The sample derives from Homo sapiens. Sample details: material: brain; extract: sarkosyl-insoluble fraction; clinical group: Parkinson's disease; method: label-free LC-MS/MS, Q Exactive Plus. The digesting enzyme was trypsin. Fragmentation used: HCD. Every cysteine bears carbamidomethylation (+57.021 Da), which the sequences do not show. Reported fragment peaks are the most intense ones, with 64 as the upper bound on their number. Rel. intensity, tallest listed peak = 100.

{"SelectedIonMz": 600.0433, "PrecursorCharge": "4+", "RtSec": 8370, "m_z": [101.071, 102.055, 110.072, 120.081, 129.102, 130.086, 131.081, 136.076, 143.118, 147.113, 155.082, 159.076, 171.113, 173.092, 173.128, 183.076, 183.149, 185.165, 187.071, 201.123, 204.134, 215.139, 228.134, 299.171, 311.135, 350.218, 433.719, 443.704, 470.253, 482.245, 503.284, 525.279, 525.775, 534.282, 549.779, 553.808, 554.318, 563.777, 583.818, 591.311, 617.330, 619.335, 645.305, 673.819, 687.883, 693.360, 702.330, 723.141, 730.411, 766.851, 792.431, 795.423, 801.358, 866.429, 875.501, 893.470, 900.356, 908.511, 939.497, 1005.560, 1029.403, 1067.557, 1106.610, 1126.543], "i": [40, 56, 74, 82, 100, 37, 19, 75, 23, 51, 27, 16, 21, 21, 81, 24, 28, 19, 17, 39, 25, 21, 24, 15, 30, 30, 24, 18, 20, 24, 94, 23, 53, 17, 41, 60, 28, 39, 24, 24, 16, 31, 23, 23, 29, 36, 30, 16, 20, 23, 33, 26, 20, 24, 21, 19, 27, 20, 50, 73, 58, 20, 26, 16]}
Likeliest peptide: EAQSRCGEEIAVQFVDM[Oxidation]VKGK, 90%
Modifications: oxidation on M17
Molecular formula: C100H165N29O35S2
Error: -1.0 ppm
Matched intensity: 39%
Source protein: D-3-phosphoglycerate dehydrogenase (PHGDH, O43175)
Taxon: Homo sapiens
Stretches of unproven order: E1-I10, D16-K19
Peak labels:
m/z 129.10: y(1)-H2O
m/z 120.08: imm. F
m/z 1029.40: b(9)-H2O
m/z 102.06: a(1)
m/z 147.11: y(1)
m/z 939.50: y(8)
m/z 101.07: imm. Q
m/z 130.09: y(1)-NH3
m/z 693.36: y(6)
m/z 792.43: y(7)
m/z 619.34: y(11)++
m/z 311.14: b(3)-H2O
m/z 900.36: b(8)-H2O
m/z 204.13: y(2)
m/z 183.08: b(2)-H2O
m/z 583.82: y(10)++
m/z 525.28: y(9)-H2O++
m/z 173.09: a(2)
m/z 875.50: y(8)-CH4SO
m/z 1067.56: y(9)
m/z 470.25: y(8)++
m/z 534.28: y(9)++
m/z 299.17: AVQ internal